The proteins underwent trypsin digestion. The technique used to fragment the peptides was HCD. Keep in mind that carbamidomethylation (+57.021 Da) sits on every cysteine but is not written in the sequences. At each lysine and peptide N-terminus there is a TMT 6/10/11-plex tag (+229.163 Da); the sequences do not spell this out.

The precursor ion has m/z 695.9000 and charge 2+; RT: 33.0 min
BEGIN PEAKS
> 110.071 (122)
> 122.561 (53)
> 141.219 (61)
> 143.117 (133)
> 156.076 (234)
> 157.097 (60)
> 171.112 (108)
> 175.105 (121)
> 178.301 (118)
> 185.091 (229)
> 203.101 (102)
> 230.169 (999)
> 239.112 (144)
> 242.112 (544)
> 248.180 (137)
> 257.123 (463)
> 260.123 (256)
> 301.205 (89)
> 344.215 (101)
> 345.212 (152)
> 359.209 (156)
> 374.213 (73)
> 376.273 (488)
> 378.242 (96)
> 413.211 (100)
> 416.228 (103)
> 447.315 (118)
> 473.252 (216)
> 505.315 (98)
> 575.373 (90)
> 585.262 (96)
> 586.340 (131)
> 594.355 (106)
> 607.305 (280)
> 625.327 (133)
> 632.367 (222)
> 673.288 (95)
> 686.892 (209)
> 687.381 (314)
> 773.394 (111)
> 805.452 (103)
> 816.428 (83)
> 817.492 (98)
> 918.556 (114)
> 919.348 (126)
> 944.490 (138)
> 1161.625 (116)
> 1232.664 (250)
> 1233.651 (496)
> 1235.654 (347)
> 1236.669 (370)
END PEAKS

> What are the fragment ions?
y1 +K	376.273
y2 +A	447.315
y3 +Q	575.373
y5 +TE	805.452
y6 +L	918.556
b1 +N	344.215
b2 +E	473.252
b3 +L	586.340
b4 +T	687.381
b5 +E	816.428
b6 +Q	944.490
prec-H2O++	686.892
whole tag	230.169

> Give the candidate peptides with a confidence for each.
NELTEQAK - high

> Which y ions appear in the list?
y1, y2, y3, y5 and y6.

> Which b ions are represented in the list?
b1, b2, b3, b4, b5 and b6.

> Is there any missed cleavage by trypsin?
None.